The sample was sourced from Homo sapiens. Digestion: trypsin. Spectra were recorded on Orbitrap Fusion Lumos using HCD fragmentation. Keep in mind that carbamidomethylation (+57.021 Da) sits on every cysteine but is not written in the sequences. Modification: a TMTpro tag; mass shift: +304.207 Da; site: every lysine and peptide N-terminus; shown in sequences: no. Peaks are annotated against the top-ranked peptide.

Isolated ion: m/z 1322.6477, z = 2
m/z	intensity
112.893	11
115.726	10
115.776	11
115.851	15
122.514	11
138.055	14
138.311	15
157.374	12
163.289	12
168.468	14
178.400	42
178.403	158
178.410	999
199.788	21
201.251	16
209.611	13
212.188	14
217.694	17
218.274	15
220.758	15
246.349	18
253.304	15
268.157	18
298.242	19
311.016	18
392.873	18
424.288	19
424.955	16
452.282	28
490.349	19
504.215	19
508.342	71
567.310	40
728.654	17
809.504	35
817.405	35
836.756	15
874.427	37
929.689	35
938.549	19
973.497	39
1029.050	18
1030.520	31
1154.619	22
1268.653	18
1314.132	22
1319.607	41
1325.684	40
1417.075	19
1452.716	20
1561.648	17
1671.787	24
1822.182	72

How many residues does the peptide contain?
Its length is 20 residues.

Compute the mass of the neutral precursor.
Applying (m/z − 1.00728) × 2 yields 2643.281 Da.

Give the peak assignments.
424.288 → a1
452.282 → b1
508.342 → y2
567.310 → b2
809.504 → y5
817.405 → b4
874.427 → b5
938.549 → y6
973.497 → b6
1030.520 → b7
1154.619 → y8
1268.653 → y9
1314.132 → precursor-NH3 2+
1319.607 → b10
1325.684 → y10
1671.787 → y14

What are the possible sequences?
FDYSGVGSSDGNSEESTLGK
Estimated confidence: very high, 99%

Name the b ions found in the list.
b1, b2, b4, b5, b6, b7 and b10.

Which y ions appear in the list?
y2, y5, y6, y8, y9, y10 and y14.

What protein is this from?
Palmitoyl-protein thioesterase ABHD10, mitochondrial (ABHD10, Q9NUJ1), residues 110 to 129.